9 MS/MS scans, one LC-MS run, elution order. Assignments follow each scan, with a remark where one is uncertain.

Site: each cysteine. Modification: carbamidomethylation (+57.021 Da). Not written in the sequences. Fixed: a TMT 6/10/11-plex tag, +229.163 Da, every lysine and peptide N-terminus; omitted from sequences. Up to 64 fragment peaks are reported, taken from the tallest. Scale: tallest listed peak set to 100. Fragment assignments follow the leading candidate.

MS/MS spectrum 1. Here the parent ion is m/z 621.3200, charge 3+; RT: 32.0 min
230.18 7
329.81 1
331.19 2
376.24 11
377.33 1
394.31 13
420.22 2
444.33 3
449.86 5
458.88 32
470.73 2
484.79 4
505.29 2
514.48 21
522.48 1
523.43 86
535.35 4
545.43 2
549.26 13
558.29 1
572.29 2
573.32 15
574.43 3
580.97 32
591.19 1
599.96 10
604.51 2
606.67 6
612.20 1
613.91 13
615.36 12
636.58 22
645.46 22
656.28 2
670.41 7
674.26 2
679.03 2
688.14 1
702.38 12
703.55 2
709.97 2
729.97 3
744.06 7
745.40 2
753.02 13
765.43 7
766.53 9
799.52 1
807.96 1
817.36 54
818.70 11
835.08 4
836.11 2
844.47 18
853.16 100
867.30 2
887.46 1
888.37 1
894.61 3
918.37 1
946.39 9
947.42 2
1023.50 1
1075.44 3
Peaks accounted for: none
ID: unknown

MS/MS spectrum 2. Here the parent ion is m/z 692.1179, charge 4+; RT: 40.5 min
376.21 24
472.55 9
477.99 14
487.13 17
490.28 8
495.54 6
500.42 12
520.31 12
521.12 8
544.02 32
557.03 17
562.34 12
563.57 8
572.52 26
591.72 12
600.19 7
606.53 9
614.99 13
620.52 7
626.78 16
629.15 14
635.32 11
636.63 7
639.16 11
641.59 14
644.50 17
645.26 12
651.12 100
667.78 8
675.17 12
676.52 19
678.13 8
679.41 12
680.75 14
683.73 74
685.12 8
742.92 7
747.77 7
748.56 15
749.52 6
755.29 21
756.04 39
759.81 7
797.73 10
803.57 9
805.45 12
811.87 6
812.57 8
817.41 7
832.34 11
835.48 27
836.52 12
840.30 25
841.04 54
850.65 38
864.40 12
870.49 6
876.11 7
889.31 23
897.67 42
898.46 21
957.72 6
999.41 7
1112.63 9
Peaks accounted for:
ion	m/z
y14^2	897.67
b7^2	544.02
b5	835.48
b8^2	572.52
y13^2	840.30
y1	376.21
y11^2	755.29
y15^3	644.50
b4	748.56
b9^2	629.15
y9^2	641.59
b5+i	836.52
y7^2	520.31
b13^2	864.40
b3	635.32
y2	490.28
b11^2	742.92
b5-18	817.41
y12^2	811.87
b4+i	749.52
ID: ELYLSHNGIEVIEGLENNNK with a sodium ion in place of a proton (+21.982 Da); the site is not settled, probability 90%
Protein: Protein phosphatase 1 regulatory subunit 7 (PPP1R7, Q15435)

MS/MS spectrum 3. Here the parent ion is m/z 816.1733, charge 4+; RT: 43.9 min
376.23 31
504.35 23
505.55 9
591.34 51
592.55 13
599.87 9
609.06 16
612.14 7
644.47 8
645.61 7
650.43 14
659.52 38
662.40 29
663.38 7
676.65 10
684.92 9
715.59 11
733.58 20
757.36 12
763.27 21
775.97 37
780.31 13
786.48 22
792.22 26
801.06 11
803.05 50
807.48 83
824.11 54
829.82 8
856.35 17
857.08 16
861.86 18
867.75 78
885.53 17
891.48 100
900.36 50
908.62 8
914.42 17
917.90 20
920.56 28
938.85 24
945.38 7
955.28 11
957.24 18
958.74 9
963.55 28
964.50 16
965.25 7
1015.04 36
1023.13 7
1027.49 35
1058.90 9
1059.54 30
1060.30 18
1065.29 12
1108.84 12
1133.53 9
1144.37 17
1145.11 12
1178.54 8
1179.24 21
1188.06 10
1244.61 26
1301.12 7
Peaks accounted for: none
ID: unidentified

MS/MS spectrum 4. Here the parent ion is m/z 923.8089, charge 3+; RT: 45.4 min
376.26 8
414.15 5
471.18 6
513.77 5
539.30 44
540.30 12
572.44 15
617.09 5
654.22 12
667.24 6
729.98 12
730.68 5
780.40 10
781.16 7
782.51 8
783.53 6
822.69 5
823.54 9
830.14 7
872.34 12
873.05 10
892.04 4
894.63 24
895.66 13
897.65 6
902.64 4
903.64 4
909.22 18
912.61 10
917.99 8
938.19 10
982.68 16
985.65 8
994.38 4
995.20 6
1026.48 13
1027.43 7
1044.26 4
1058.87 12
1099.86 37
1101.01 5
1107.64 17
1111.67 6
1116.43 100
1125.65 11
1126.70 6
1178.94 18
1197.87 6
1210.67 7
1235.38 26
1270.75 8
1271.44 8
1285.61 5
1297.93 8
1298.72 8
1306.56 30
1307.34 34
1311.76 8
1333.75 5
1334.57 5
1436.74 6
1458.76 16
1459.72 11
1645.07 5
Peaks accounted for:
ion	m/z
b18^2	1116.43
y2	539.30
y16^2	1099.86
y19^2	1235.38
b14^2	894.63
y18^2	1178.94
y6	982.68
y10	1458.76
b4	572.44
b8	1026.48
b17^2	1058.87
y2+i	540.30
y3	654.22
y10^2	729.98
y12^2	872.34
y10+i	1459.72
b9	1125.65
b15^2	938.19
b12^2	780.40
b10	1311.76
p-18^3	917.99
y4	782.51
y1	376.26
b8+i	1027.43
y8	1210.67
b13^2	830.14
b3	471.18
b7	897.65
b19^2	1197.87
y7	1111.67
b9+i	1126.70
b2	414.15
y11	1645.07
ID: ALGTPNNEVWPEVESLQDYK, carrying a sodium ion in place of a proton (+21.982 Da) at an undetermined site, probability 90%
Protein: Cyclin-dependent kinase 1 (CDK1, P06493)

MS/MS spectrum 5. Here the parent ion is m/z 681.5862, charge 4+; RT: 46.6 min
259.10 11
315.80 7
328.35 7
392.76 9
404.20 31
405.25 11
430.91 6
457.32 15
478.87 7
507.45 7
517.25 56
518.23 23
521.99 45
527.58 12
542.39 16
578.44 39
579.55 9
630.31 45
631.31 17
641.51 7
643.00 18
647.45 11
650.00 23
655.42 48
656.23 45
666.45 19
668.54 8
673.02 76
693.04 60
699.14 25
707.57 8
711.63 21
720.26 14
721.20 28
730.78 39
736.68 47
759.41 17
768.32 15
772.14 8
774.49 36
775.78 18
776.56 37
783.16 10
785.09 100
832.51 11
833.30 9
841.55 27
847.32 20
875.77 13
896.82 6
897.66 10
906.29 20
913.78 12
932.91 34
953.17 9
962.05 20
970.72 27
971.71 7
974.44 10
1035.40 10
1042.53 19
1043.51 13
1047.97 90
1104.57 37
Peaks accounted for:
ion	m/z
y13^2	785.09
b16^2	1047.97
y4	517.25
b4	655.42
y5	630.31
b14^2	932.91
y3	404.20
y16^2	970.72
y14^2	841.55
y4+i	518.23
b12^2	847.32
y15^2	906.29
b7	1042.53
y6	759.41
y5+i	631.31
b3	542.39
y12^2	720.26
b13^2	875.77
b7+i	1043.51
y3+i	405.25
y4^2	259.10
y17^2	1035.40
y8	974.44
b11^2	783.16
b10^2	707.57
b4^2	328.35
y5^2	315.80
y7^2	430.91
y15-18^2	896.82
ID: IAQLEEELEEEQGNTELINDR and a sodium ion in place of a proton (+21.982 Da), position not fixed by the fragments, probability 90%
Protein: Myosin-9 (MYH9, P35579)

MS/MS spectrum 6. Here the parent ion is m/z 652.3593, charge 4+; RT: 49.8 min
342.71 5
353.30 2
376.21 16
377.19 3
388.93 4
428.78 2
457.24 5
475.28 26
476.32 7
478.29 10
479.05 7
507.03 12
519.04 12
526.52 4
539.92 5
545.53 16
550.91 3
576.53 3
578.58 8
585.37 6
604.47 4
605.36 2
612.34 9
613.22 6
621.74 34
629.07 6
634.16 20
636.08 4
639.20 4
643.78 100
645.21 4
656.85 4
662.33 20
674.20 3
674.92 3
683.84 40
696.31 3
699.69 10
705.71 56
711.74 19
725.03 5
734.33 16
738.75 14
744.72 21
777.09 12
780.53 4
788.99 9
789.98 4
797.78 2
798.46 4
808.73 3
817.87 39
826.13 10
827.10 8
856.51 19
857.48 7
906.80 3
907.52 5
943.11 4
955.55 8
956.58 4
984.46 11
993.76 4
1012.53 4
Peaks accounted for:
ion	m/z
y4	705.71
y10^2	683.84
b10^2	621.74
y2	475.28
y9^2	634.16
b6	856.51
y11^2	734.33
y1	376.21
b13-18^2	777.09
y7^2	519.04
y12-18^2	788.99
b10-18^2	612.34
b7	955.55
b6+i	857.48
y2+i	476.32
b3	585.37
b8	1012.53
b7+i	956.58
y1+i	377.19
ID: EILVGDVGQTVDDPYAT(-h2o)FVK, probability 55% / EILVGDVGQT(-h2o)VDDPYATFVK, probability 20% / EILVGDVGQTVDD(-h2o)PYATFVK, probability 5%
Protein: Cofilin-1 (CFL1, P23528)

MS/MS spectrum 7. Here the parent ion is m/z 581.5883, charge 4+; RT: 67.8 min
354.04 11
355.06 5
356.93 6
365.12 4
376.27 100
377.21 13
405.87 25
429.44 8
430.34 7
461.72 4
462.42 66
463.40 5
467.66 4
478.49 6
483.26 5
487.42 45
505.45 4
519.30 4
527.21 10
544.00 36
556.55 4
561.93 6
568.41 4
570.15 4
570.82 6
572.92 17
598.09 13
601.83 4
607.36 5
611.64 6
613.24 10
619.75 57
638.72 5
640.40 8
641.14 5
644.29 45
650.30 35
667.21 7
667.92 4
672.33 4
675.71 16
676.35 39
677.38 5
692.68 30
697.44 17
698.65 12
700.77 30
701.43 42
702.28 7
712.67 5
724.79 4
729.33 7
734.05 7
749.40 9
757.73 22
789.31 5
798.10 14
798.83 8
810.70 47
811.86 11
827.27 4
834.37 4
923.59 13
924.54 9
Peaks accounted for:
ion	m/z
y1	376.27
b10^2	619.75
y10^2	644.29
y7^2	487.42
b11^2	676.35
y8^2	544.00
y11^2	700.77
b6^2	405.87
y12^2	757.73
b5	697.44
b13^2	798.10
b7	923.59
y1+i	377.21
b3	527.21
b7+i	924.54
b4	640.40
y5	729.33
y4	672.33
ID: ILAIGLINEALDEGD(-h2o)AQK, probability 80%

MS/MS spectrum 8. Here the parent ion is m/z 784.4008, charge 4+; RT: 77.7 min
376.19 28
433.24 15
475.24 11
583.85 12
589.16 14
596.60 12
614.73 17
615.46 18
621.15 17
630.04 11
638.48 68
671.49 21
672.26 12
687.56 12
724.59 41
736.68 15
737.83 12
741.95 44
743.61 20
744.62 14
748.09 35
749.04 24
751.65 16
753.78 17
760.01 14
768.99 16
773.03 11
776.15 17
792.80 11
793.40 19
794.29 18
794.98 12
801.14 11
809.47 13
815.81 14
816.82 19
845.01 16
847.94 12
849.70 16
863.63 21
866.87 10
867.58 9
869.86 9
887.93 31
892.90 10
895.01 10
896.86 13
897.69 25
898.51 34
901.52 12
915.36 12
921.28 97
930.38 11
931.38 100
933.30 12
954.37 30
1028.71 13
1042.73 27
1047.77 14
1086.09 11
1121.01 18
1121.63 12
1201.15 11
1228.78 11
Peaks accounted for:
ion	m/z
b13^2 or y22^3	931.38
y21^3	898.51
y15^2	954.37
y1	376.19
b7	1042.73
y14^2	897.69
y12^2	751.65
y2	433.24
y13^2	815.81
b15^2	1028.71
b8	1228.78
b12^2	866.87
ID: NVEDIELWLYEVEGHLAS(-h2o)DDYGK, probability 40% / NVEDIELWLYEVEGHLASD(-h2o)DYGK, probability 25% / NVEDIELWLYEVEGHLASDD(-h2o)YGK, probability 25%
Protein: Spectrin alpha chain, non-erythrocytic 1 (SPTAN1, Q13813)

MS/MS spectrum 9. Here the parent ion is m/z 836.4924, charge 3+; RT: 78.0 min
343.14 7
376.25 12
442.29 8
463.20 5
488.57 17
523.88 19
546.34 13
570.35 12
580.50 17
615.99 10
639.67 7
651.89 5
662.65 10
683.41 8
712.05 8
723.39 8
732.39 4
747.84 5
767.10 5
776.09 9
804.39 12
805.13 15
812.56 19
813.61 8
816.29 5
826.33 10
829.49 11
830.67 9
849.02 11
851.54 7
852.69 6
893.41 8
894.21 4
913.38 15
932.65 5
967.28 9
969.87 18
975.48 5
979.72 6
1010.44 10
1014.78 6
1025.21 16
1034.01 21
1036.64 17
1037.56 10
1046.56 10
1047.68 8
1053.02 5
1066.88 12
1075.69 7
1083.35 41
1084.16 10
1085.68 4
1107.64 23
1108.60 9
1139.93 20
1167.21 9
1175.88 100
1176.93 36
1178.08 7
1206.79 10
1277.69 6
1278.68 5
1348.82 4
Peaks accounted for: none
ID: none found

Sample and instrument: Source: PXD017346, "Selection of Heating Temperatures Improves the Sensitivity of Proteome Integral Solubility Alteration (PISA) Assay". organism=Homo sapiens. Experimental condition: material: cell line lysate. The protein sample was treated with trypsin for digestion. Measured on Orbitrap Fusion (CID). Fragment m/z values are accurate only to about 0.5.